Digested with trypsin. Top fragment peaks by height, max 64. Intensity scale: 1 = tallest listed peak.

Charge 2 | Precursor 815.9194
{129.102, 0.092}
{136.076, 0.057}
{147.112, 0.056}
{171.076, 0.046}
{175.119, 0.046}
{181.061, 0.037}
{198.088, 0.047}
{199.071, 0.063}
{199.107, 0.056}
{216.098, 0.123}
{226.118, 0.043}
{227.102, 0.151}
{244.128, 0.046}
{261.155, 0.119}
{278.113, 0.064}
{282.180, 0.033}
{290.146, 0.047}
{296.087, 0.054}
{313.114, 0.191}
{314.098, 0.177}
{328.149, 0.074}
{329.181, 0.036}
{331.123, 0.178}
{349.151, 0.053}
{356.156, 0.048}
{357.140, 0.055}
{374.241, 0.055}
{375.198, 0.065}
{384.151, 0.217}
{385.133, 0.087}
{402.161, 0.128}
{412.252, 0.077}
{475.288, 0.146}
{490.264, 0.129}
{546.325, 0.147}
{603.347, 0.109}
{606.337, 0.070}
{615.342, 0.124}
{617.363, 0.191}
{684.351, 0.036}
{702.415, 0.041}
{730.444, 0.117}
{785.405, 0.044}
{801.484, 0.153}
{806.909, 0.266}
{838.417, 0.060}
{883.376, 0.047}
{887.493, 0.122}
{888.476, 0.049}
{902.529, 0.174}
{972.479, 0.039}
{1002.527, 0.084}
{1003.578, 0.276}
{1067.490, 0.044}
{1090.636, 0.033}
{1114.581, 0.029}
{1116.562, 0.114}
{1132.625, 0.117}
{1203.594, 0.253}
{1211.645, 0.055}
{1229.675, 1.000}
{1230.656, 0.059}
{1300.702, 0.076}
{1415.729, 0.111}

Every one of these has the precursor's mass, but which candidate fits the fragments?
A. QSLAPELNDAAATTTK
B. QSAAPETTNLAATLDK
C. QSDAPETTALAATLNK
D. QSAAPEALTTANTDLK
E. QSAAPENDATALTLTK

It's C: QSDAPETTALAATLNK. Matching the b and y ions to the spectrum gives 4 for A, 3 for B, 18 for C, 3 for D and 3 for E.

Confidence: 99%
Fragment assignments:
y1-H2O 129.10
y1 147.11
b2-H2O 198.09
b2-NH3 199.07
PE-CO internal 199.11
b2 216.10
PE internal 227.10
y2-NH3 244.13
y2 261.16
b3-H2O 313.11
b3-NH3 314.10
PET internal 328.15
TLN internal 329.18
b3 331.12
y3 374.24
b4-H2O 384.15
b4-NH3 385.13
b4 402.16
y4 475.29
y5 546.33
y12-H2O++ 606.34
y12++ 615.34
y6 617.36
y7 730.44
y8 801.48
precursor-H2O++ 806.91
b9-H2O 883.38
y9 902.53
y10 1003.58
b11-H2O 1067.49
y11 1132.63
y12 1229.68
y13 1300.70
y14 1415.73